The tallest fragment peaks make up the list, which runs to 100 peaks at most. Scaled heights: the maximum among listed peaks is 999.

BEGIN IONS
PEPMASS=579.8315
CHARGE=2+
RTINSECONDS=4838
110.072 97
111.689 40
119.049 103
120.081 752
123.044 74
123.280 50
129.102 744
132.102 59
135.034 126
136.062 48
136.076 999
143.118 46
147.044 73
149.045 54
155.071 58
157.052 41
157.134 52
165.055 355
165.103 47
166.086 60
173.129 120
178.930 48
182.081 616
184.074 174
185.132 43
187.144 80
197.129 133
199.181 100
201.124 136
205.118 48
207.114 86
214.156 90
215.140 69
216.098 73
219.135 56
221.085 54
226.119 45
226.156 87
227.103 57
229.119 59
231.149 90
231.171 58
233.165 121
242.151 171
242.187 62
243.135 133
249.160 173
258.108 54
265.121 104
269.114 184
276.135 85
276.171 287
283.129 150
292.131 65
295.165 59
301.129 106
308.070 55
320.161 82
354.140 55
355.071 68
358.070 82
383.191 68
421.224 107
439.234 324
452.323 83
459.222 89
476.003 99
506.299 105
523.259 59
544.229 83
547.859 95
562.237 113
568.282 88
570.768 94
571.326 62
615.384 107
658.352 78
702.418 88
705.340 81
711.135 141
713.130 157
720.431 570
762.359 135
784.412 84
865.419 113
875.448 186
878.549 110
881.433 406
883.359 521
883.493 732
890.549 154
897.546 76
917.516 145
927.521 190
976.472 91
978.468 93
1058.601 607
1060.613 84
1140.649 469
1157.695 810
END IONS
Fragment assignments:
136.076  imm. Y
120.081  imm. F
883.493  y7
182.081  y1
720.431  y6
439.234  b3
276.171  b2
269.114  y2
890.549  b7
421.224  b3-H2O
506.299  y8^2+
702.418  y6-H2O
452.323  int(PKLI)
Call: FKYPKLISY
Assignment confidence: confident, 98%
Next best: none close
PTMs: none
Formula: C59H87N11O13
Theoretical neutral mass: 1157.6485 Da
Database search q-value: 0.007
Protein match: Epoxide hydrolase 1 (EPHX1, P07099)
Taxon: Homo sapiens
Measured neutral mass: 1157.648 Da
Residues whose order the peaks leave open: P4-I7

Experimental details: The sample was obtained from Homo sapiens. Digestion enzyme: none used. MS used: Orbitrap Ascend.